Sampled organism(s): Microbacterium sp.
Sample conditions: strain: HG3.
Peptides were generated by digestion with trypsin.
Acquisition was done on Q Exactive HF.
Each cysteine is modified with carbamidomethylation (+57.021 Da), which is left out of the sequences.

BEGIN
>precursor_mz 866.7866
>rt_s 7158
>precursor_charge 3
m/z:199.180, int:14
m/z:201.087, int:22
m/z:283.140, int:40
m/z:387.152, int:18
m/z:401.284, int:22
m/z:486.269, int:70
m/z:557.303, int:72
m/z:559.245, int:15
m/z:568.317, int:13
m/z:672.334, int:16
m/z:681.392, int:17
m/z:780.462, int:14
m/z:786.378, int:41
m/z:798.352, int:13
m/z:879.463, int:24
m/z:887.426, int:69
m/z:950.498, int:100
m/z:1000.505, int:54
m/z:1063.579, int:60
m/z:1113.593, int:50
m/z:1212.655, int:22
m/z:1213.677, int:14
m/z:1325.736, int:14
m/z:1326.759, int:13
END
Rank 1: AAEDATFPGQTAILVIITNDAPVDR (prob. 0.90)
Mods: none; Chemical formula: C114H184N30O39; Monoisotopic mass: 2597.3337 Da; Precursor mass error: +1.6 ppm; Explained intensity: 62%; Backbone bonds with an ion: 11 of 24; Source protein: Cell division protein FtsK (MLI01_16240, A0A4Y4B7H6); Precursor neutral mass: 2597.338 Da; Order taken from the database: A1-D4, A5-T6, F7-I13, P22-R25
Peak labels:
201.087	internal AE
283.140	internal PGQ
387.152	b4
486.269	y4
557.303	y5
559.245	b6
672.334	y6
786.378	y7
887.426	y8
1000.505	y9
1113.593	y10
1212.655	y11
1325.736	y12